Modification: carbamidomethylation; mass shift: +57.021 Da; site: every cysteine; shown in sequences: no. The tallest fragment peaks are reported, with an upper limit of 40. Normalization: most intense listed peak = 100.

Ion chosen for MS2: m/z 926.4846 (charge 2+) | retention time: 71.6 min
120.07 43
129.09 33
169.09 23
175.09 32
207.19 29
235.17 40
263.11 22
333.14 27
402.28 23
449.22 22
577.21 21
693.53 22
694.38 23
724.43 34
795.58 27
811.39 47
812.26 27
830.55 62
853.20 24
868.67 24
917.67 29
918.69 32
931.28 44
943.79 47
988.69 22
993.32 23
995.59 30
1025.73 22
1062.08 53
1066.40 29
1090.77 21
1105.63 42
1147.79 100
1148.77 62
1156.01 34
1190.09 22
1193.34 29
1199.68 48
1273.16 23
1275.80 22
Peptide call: FDADQKGFITIVDVQR
Assignment confidence: confident
Precursor neutral mass: 1850.955 Da
Peak labels:
- 175.09: y1
- 235.17: a2
- 263.11: b2
- 402.28: y3
- 449.22: b4
- 577.21: b5
- 693.53: y12-H2O^2+
- 795.58: y14^2+
- 830.55: y7
- 853.20: y15^2+
- 917.67: prec-H2O^2+
- 943.79: y8
- 1090.77: y9
- 1105.63: b10-H2O
- 1147.79: y10
- 1148.77: y10 iso1
- 1275.80: y11

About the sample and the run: Cleavage enzyme: trypsin. The mass spectrometer was Orbitrap Eclipse. MS2 resolution: low (0.5 m/z tolerance).